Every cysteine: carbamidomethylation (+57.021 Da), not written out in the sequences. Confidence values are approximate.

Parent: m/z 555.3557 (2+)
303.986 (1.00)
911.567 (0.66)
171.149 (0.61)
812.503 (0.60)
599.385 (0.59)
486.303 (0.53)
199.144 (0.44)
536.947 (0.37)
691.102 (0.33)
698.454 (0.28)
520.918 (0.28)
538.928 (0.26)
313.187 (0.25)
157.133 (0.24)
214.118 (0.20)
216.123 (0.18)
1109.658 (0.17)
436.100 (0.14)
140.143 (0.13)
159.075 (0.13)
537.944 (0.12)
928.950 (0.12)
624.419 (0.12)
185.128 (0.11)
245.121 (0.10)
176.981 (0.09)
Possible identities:
* VVVNVLPTIR - 99%
Chemical formula: C51H92N14O13
Monoisotopic mass: 1108.6968 Da
Share of listed intensity explained: 53%
From protein: Neural cell adhesion molecule 1b isoform X1 (ncam1b, A0A8M3B0V3)
Taxon: Danio rerio
Identified fragments: {"a2": 171.149, "b2": 199.144, "internal VN": 214.118, "internal VVN": 313.187, "y4": 486.303, "y5": 599.385, "b6": 624.419, "y6": 698.454, "y7": 812.503, "y8": 911.567}

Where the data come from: The biological source of the sample is Danio rerio. Sample details: material: photoreceptor outer segments (retina); genotype: wild type sibling; time: adult, 5 months; extract: sucrose gradient enriched outer segments. Enzyme: trypsin. Instrument: Q Exactive HF, HCD.